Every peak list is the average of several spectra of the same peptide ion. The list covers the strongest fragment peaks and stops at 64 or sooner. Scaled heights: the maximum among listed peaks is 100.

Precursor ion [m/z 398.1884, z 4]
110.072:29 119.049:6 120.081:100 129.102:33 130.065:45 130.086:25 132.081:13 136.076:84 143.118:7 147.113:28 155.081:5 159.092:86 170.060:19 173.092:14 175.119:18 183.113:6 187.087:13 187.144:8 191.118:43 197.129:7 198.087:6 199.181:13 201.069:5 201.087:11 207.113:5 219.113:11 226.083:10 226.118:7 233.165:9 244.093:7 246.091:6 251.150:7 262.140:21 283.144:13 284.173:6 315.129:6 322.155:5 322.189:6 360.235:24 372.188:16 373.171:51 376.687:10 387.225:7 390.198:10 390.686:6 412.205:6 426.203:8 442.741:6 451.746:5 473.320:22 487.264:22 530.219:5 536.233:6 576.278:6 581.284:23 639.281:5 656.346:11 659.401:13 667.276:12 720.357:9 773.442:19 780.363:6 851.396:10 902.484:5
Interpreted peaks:
147.113,y_1 +K
262.140,y_2 +D
390.198,y_3 +Q
576.278,y_4 +W
246.091,b_2 +MN
530.219,b_4 +FH
667.276,b_5 +H
780.363,b_6 +L
390.686,b_6++
851.396,b_7 +A
426.203,b_7++
129.102,y_1-H2O
130.086,y_1-NH3
372.188,y_3-H2O
373.171,y_3-NH3
187.087,y_3-NH3++
639.281,a_5
244.093,internal-QD
251.150,internal-HL
322.189,internal-HLA
536.233,internal-NFHH
110.072,H immonium
120.081,F immonium
136.076,Y immonium
159.092,W immonium
Suggested sequence: MNFHHLAYWQDK
Est. probability: 0.99
Competing matches: none
Backbone bonds with an ion: 9 of 11

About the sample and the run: The sample is from Escherichia coli. Fragmentation type: HCD.